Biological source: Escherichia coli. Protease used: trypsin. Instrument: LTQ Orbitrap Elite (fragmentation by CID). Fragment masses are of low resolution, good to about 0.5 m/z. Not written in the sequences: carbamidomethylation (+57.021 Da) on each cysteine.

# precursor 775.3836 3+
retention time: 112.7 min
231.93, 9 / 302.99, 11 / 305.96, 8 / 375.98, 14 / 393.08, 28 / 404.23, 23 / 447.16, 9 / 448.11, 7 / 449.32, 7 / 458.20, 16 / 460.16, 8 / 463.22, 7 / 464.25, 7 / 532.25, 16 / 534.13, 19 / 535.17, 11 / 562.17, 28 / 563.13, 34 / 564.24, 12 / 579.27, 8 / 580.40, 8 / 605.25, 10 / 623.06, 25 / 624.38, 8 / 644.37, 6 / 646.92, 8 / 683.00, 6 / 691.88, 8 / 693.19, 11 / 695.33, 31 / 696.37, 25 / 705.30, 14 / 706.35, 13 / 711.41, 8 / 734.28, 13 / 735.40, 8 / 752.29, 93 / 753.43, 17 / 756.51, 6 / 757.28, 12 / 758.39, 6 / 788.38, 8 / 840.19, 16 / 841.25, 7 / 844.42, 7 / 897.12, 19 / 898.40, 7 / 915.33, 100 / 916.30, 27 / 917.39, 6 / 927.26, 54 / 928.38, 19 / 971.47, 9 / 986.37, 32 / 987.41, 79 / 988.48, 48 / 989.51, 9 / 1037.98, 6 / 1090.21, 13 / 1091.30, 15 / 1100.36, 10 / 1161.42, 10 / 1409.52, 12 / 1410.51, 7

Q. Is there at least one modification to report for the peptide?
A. Nope.

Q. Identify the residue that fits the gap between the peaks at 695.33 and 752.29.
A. The difference is 56.96, which corresponds to glycine (G), residue mass 57.02.

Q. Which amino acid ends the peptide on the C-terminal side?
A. Arginine, i.e. R.

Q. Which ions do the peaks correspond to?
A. {"404.23": "y4", "532.25": "y5 +Q", "695.33": "y6 +Y", "752.29": "y7 +G", "915.33": "y8 +Y", "458.20": "y8 2+", "623.06": "y11 2+ +ETV", "605.25": "b10 2+", "1409.52": "b12 +TV", "705.30": "b12 2+", "897.12": "b15 2+ +YGY", "734.28": "y7-H2O", "898.40": "y8-NH3", "646.92": "b11-H2O 2+", "1037.98": "b18-H2O 2+", "753.43": "y7 isotope", "916.30": "y8 isotope", "1410.51": "b12 isotope"}

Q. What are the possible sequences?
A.
- IANLFDKDYETVYGYQTAGR	very strong, 99%

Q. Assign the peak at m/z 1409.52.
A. The ion b12 accounts for m/z 1409.52: the first 12 residues (IANLFDKDYETV), charge 1+.